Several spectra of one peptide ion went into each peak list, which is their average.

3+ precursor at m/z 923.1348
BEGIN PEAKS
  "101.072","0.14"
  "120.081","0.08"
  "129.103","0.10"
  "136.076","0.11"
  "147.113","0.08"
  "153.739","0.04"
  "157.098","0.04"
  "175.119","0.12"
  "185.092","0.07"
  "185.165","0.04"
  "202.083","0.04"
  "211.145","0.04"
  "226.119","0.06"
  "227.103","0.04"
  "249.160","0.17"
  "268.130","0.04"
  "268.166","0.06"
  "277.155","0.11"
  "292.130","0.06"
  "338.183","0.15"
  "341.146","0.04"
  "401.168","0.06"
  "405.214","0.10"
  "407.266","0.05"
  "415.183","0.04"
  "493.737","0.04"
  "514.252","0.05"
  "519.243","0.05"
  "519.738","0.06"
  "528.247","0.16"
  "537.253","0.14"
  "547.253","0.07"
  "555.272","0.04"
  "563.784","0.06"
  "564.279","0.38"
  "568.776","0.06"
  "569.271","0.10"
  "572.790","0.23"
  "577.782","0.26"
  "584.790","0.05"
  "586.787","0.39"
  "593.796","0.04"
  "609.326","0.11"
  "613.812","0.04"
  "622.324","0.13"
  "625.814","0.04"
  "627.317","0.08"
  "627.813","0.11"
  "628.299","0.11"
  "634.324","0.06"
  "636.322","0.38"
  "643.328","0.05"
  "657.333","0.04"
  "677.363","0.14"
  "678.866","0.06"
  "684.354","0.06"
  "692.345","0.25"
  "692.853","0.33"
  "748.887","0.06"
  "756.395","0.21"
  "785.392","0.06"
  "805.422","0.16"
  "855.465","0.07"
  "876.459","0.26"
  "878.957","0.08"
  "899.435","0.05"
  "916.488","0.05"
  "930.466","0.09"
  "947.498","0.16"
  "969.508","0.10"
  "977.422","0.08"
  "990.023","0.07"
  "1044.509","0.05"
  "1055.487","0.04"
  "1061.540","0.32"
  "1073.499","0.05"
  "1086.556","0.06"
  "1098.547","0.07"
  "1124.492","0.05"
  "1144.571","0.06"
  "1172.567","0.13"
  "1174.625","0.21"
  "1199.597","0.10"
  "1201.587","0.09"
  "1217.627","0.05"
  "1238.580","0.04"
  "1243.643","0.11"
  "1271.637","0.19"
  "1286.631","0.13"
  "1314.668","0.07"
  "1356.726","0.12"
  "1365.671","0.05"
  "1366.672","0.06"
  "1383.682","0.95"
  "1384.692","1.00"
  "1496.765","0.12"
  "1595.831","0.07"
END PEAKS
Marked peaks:
147.113 y1
407.266 y3
609.326 y5
756.395 y6
855.465 y7
969.508 y8
1098.547 y9
1199.597 y10
1286.631 y11
1383.682 y12
692.345 y12++
1496.765 y13
748.887 y13++
1595.831 y14
657.333 b5
785.392 b6
899.435 b7
493.737 b8++
1073.499 b9
537.253 b9++
1172.567 b10
586.787 b10++
1271.637 b11
636.322 b11++
129.103 y1-H2O
1365.671 y12-H2O
1055.487 b9-H2O
528.247 b9-H2O++
577.782 b10-H2O++
627.317 b11-H2O++
627.813 b11-NH3++
684.354 b12-NH3++
1144.571 a10
1243.643 a11
157.098 int. PS-CO
185.092 int. PS
202.083 int. NS
211.145 int. LP
415.183 int. PSTE
628.299 int. PSTENV
101.072 imm(Q)
120.081 imm(F)
692.853 y12++ iso1
1366.672 y12-H2O iso1
1384.692 y12 iso1
Top candidate: KRDEQQNSSVVLPSTENVFSDFIK
Posterior probability: 99%
Formula: C120H191N33O42; Theoretical neutral mass: 2766.3824 Da; Share of listed intensity explained: 58%

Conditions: Organism: Escherichia coli. Frag. method: HCD.